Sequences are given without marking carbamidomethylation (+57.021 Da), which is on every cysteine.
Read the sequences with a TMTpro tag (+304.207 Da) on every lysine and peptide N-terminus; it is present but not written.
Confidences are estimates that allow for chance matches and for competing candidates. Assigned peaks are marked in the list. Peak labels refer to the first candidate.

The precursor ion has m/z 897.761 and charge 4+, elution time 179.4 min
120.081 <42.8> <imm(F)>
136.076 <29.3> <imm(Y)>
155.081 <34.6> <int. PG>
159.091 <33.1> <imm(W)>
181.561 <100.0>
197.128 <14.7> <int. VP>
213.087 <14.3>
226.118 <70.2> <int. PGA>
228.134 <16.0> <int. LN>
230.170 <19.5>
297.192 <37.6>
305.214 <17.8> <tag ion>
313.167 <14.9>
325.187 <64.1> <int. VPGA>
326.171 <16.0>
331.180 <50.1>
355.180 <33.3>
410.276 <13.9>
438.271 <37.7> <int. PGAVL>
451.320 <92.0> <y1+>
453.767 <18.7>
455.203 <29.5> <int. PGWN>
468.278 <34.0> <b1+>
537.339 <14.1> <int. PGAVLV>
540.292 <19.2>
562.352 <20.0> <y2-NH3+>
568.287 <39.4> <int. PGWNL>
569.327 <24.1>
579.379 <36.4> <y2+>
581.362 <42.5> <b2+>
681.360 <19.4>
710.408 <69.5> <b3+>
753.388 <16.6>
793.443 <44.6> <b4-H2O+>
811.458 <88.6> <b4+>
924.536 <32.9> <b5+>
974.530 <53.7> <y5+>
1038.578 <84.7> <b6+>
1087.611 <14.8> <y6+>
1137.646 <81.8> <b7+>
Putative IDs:
1) YIETLNVPGAVLVFLPGWNLIYTMQK | strong
Mods: only the fixed ones
Chemical formula: C159[13C]14H269N33[15N]4O42S
Calculated mass: 3587.0123 Da
Share of listed intensity explained: 74%
Cleavages seen: 11 of 25
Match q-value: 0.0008
Protein: ATP-dependent RNA helicase A (DHX9, Q08211)
Protein positions: 643-668
Taxon: Homo sapiens
Order taken from the database: P8-L20, Y22-M24

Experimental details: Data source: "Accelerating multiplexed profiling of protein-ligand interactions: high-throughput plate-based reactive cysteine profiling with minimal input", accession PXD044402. Sample: Homo sapiens. Sample conditions: strain: HEK293T; material: cell lysate; extract: DBIA-labelled cysteine peptides, streptavidin enrichment. Protease: trypsin. Acquired on Orbitrap Eclipse with HCD.